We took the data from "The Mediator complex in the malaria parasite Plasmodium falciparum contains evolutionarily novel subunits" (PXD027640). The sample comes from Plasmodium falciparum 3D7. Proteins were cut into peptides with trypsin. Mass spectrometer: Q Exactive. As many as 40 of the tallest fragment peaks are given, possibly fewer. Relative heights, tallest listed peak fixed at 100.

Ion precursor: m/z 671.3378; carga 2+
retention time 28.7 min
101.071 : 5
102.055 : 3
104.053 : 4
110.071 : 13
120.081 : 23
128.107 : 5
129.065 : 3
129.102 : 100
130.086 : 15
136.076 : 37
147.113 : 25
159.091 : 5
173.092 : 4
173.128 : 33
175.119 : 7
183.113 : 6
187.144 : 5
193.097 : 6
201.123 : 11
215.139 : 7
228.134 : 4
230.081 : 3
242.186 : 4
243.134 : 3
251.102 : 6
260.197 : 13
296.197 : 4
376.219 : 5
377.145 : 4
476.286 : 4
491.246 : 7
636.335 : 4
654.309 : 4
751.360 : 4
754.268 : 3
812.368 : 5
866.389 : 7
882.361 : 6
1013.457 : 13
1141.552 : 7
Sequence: SLKFDDFNDIK
Reliability: 99%
Could also be: none found
Calculated mass: 1340.6612 Da; Precursor error: -0.1 ppm; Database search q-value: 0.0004; Organism: Plasmodium falciparum; Precursor neutral mass: 1340.661 Da; Order not shown by the fragments: S1-L2, F7-D9
Labelled peaks: imm. F 120.081, y1-18 129.102, y1-17 130.086, y1 147.113, a2 173.128, b2-18 183.113, b2 201.123, y2-18 242.186, y2 260.197, int. DFN 377.145, b4 476.286, y5 636.335, y6 751.360, y7 866.389, y8 1013.457, y9 1141.552